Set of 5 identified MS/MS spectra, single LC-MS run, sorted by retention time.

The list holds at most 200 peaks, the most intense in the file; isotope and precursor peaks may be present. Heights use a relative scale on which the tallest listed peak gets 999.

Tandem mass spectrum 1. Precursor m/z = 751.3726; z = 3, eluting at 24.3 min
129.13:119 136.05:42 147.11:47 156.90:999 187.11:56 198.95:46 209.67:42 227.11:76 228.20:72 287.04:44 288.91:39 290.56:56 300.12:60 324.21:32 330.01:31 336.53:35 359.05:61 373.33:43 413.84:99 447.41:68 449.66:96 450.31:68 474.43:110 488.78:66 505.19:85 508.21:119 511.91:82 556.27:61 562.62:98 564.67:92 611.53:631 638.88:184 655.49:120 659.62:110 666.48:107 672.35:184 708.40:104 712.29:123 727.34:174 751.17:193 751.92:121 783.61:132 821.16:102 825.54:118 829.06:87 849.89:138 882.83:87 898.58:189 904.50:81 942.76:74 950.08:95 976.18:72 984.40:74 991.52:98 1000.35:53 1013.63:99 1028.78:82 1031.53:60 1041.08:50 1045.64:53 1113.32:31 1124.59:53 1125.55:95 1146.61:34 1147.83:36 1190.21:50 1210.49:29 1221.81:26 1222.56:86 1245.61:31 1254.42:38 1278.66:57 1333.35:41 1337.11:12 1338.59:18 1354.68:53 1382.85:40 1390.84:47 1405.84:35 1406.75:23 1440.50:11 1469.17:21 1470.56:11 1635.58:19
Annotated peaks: y1 (147.11), y4 (447.41), y7 (672.35), y9 (898.58), y9 2+ (449.66), y11 (1124.59), y11 2+ (562.62), y12 2+ (611.53), y14 (1405.84), y17 2+ (882.83), b10 (1031.53), b11 2+ (564.67), b13 (1354.68), y1-H2O (129.13), b10-H2O (1013.63), y14 isotope (1406.75)
Best candidate: TSNSVEKTPSPPEPEPAGTAQK - fairly high, 90%
Formula: C95H154N26O37
Mass error: -0.4 ppm

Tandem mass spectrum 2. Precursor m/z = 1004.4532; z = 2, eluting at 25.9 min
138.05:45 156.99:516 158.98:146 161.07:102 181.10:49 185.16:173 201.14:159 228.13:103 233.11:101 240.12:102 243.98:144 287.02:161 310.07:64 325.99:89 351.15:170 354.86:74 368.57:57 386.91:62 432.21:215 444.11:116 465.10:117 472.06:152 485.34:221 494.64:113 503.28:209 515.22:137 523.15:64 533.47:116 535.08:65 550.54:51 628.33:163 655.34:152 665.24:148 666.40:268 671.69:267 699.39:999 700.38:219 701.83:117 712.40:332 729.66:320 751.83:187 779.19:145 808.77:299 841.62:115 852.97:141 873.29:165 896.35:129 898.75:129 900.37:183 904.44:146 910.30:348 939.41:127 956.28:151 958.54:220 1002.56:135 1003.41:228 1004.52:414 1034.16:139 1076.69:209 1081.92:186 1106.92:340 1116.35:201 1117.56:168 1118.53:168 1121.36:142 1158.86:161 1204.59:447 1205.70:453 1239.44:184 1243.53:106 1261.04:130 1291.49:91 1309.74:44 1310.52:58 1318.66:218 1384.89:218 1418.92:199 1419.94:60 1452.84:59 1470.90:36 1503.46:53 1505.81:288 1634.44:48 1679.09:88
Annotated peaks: y7 (699.39), y11 (1117.56), y12 (1204.59), y15 (1505.81), b5 (503.28), b13 (1309.74), y11-H2O 2+ (550.54), b3-H2O (228.13), b5-H2O (485.34), b13-H2O (1291.49), y7 isotope (700.38)
Best candidate: SASQESTLSDDSTPPSSSPK - high, 99%
Formula: C80H130N22O38
Mass error: +0.1 ppm

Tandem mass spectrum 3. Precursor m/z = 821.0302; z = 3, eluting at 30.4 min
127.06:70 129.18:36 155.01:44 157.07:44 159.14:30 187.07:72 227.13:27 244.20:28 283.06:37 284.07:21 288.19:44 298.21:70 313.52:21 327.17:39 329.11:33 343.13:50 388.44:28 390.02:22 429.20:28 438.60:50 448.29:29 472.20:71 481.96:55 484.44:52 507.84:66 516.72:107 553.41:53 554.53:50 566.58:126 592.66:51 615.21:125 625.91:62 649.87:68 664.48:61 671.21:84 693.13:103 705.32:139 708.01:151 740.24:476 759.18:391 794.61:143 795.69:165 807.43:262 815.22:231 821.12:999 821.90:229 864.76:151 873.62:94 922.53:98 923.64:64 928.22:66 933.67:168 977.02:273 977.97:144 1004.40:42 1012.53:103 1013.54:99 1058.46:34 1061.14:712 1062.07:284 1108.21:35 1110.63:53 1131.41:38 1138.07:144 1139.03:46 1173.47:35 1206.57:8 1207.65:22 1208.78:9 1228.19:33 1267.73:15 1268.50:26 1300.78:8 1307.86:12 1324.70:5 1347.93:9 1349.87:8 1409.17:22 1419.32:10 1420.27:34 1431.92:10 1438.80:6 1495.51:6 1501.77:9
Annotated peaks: y2 (329.11), y11 2+ (615.21), y12 2+ (693.13), y15 2+ (807.43), y16 2+ (864.76), y17 2+ (933.67), y18 2+ (977.02), y19 2+ (1012.53), y20 2+ (1061.14), y20 3+ (708.01), y21 3+ (740.24), y22 2+ (1138.07), y22 3+ (759.18), b2 (187.07), b3 (244.20), b11 2+ (481.96), b20 3+ (649.87), a2 (159.14), a8 (705.32), prec-H2O 3+ (815.22)
Best candidate: ADGPPASHDGGDRSAAEARQDAYF - high, 99%
Formula: C102H149N33O39
Mass error: -0.1 ppm

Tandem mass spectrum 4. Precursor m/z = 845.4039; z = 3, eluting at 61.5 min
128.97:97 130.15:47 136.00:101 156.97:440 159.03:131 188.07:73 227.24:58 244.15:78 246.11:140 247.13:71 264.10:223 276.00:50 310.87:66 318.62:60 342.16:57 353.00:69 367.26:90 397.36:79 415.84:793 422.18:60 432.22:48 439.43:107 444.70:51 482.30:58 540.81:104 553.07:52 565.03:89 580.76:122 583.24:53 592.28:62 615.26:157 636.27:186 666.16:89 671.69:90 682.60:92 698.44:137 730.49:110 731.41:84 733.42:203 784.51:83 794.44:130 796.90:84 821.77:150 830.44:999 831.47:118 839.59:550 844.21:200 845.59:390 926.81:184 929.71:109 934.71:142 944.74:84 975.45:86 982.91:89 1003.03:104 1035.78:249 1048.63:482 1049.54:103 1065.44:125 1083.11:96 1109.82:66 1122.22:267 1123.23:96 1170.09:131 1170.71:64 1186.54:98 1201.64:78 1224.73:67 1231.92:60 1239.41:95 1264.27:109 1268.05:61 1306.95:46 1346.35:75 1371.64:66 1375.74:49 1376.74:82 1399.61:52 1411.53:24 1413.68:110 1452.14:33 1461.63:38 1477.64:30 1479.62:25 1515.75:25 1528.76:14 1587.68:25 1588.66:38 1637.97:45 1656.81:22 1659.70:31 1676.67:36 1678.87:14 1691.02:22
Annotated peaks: y4 (482.30), y6 (636.27), y6 2+ (318.62), y7 (733.42), y7 2+ (367.26), y8 (830.44), y8 2+ (415.84), y9 (929.71), y11 (1186.54), y14 2+ (796.90), y16 2+ (926.81), y18 2+ (1048.63), y19 2+ (1122.22), b3 (439.43), b11 (1477.64), y1-H2O (128.97), b3-NH3 (422.18), b11-H2O 2+ (730.49), b12-H2O (1587.68), b12-NH3 (1588.66), b12-H2O 2+ (794.44), a2 (264.10), prec-H2O 3+ (839.59), Y immonium (136.00), y8 isotope (831.47)
Best candidate: QYFDQYPRSYEQVPPPGFTSK - high, 99%
Formula: C118H164N28O35
Mass error: -0.6 ppm

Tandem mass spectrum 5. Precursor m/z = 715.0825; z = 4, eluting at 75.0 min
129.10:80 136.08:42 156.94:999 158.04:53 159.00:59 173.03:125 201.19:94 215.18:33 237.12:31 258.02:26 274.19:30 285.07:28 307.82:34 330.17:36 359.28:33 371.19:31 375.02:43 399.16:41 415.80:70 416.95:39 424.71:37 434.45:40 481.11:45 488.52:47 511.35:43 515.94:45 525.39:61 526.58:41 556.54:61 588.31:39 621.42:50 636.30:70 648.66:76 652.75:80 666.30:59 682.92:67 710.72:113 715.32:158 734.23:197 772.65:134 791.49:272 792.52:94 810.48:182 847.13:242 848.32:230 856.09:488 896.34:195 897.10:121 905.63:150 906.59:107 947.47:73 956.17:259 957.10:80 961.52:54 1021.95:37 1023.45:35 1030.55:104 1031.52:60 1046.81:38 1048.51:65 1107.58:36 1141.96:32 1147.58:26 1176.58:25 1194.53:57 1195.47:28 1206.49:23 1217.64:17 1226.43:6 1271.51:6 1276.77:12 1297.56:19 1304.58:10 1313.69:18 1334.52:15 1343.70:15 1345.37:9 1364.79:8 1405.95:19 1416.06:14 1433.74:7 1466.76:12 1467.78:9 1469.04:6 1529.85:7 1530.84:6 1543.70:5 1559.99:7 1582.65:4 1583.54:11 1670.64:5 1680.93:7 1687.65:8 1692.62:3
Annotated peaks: y5 (636.30), y13 (1466.76), y13 2+ (734.23), y14 2+ (791.49), y15 2+ (856.09), y16 2+ (905.63), y17 2+ (956.17), b3 (359.28), b8 2+ (424.71), b9 (947.47), b10 (1048.51), b11 (1147.58), y1-H2O (129.10), y10-NH3 (1176.58), y15-H2O 2+ (847.13), y16-H2O 2+ (896.34), b10-H2O (1030.55), prec-H2O 4+ (710.72), y13 isotope (1467.78)
Best candidate: KTEDSASEVTVEDSGESLEDLMARMK - fairly high, 90%
Formula: C115H193N31O49S2
Mass error: +0.1 ppm

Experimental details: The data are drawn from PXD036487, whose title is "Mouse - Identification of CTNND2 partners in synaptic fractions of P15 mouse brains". The specimen is from Mus musculus. Sample details: strain: Swiss; material: brain synaptic membrane fraction; time: postnatal day 15. Protease used: trypsin. How were the spectra acquired? On Orbitrap Fusion, using HCD. The fragment scans are low resolution (about ±0.5 m/z).